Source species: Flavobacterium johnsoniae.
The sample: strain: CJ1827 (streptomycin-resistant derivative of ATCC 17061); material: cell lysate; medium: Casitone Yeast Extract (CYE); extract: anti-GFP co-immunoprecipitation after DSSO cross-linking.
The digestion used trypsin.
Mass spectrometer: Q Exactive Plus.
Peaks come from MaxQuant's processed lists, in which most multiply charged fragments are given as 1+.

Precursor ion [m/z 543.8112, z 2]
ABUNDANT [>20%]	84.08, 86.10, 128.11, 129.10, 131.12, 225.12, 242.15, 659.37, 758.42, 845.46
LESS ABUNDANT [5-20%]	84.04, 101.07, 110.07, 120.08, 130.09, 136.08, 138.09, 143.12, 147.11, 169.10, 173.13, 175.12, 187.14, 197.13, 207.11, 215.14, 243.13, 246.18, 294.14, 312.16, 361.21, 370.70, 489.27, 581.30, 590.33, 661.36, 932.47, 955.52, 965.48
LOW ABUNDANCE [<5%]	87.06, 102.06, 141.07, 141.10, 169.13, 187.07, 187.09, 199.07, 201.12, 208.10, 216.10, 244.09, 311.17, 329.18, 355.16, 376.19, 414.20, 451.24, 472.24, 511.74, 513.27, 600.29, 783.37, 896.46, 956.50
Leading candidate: LQSVGLQDVK (confident)
Mods: none
Taxon: Flavobacterium johnsoniae
Measured neutral mass: 1085.608 Da
Stretches of unproven order: L1-Q2, G5-L6
Fragment ions:
84.04: imm(Q-NH3)
84.08: imm(K-NH3)
86.10: imm(L/I)
101.07: imm(Q)
129.10: y(1)-H2O
130.09: y(1)-NH3
147.11: y(1)
216.10: QS internal
225.12: b(2)-NH3
242.15: b(2)
244.09: QD internal
246.18: y(2)
311.17: b(3)-H2O
312.16: b(3)-NH3
329.18: b(3)
361.21: y(3)
414.20: GLQD internal
472.24: y(4)-NH3
489.27: y(4)
659.37: y(6)
845.46: y(8)
955.52: y(9)-H2O
956.50: y(9)-NH3